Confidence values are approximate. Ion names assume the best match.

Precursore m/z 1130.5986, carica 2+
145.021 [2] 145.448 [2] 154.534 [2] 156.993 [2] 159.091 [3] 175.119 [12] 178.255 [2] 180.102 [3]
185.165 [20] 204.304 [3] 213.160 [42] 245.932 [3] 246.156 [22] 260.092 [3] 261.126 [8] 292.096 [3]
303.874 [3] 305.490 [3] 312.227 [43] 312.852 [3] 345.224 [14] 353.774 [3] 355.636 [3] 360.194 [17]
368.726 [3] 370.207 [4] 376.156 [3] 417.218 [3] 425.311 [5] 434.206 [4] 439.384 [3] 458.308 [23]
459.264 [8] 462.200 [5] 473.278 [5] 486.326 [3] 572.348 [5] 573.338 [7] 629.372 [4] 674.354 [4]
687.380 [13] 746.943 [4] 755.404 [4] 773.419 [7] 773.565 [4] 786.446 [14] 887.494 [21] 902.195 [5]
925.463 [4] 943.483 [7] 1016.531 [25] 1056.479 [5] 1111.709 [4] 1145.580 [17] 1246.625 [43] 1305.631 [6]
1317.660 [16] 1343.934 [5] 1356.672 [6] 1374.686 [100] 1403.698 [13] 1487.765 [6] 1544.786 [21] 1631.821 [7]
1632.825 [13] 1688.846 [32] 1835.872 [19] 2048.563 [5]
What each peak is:
175.119: y1 +R
246.156: y2 +A
345.224: y3 +V
458.308: y4 +L
573.338: y5 +D
687.380: y6 +N
786.446: y7 +V
887.494: y8 +T
1016.531: y9 +E
1145.580: y10 +E
1246.625: y11 +T
1317.660: y12 +A
1374.686: y13 +G
1487.765: y14 +I
1544.786: y15 +G
1631.821: y16 +S
1688.846: y17 +G
1835.872: y18 +M[+15.9949]
213.160: b2 +VI
312.227: b3 +V
425.311: b4 +I
572.348: b5 +M[+15.9949]
629.372: b6 +G
773.419: b8 +SG
1356.672: y13-H2O
755.404: b8-H2O
185.165: a2
261.126: int IM[+15.9949]
292.096: int M[+15.9949]GS
360.194: int VIM[+15.9949]
417.218: int VIM[+15.9949]G
473.278: int IVIM[+15.9949]
1632.825: y16 isotope
Suggested sequence: VIVIM[+15.9949]GSGIGATEETVNDLVAR
Chance of being right: 99%
Formula: C96H166N26O34S
Explained intensity: 81%
Bond coverage: 20 of 21
Protein: Pyruvate-flavodoxin oxidoreductase (THSYN_04340, A0A2K8U3Z8)
Protein positions: 274-295
Order not fixed by the main ion series: V1-I2

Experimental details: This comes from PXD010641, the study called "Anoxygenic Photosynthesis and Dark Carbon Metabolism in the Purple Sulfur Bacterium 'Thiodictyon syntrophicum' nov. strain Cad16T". Sample source (organism): Candidatus Thiodictyon syntrophicum str. Cad16. Recorded for this sample: strain: Cad16T; genome: GCA_002813775.1; material: cells from in situ dialysis bag culture; medium: autotrophic Pfennig's medium II; setting: Lake Cadagno chemocline, in situ. Digestion of the proteins employed trypsin. The spectra come from Q Exactive, and fragmentation was by HCD.